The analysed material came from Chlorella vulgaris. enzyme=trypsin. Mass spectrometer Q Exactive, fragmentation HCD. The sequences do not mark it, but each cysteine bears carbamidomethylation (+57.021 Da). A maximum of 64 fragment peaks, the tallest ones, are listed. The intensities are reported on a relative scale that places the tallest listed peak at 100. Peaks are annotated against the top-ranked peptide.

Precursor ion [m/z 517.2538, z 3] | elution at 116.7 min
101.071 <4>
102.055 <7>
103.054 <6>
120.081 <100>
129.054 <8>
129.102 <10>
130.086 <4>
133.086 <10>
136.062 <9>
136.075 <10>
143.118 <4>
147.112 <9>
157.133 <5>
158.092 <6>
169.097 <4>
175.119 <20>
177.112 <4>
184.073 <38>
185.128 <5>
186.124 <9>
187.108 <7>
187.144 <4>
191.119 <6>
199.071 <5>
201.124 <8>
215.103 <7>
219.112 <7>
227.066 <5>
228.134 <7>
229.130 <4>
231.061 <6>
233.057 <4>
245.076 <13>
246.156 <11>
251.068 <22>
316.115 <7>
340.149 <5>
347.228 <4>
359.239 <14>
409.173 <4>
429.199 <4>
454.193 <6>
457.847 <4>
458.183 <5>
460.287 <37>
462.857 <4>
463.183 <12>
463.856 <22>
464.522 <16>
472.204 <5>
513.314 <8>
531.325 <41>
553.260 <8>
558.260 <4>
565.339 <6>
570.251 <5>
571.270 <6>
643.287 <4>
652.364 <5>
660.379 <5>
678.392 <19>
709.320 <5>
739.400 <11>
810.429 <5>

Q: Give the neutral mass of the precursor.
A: 1548.740 Da, calculated as (m/z − 1.00728) × 3.

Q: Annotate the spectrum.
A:
175.119: y1 +R
246.156: y2 +A
359.239: y3 +I
460.287: y4 +T
531.325: y5 +A
678.392: y6 +F
245.076: b2 +ED
472.204: b4 +LN
571.270: b5 +V
158.092: y1-NH3
229.130: y2-NH3
513.314: y5-H2O
660.379: y6-H2O
227.066: b2-H2O
340.149: b3-H2O
454.193: b4-H2O
553.260: b5-H2O
102.055: a1
157.133: internal IA-CO
185.128: internal IA
187.108: internal VD-CO
191.119: internal AF-CO
215.103: internal VD
219.112: internal AF
228.134: internal LN
231.061: internal DD
120.081: immonium F

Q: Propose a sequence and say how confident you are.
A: EDLNVDDAFATIAR (99%)

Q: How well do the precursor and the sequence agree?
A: The theoretical value, m/z 517.2546, yields a relative error of -1.6 ppm.

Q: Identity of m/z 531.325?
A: m/z 531.325 represents y5, namely the last 5 residues (ATIAR), charge 1+.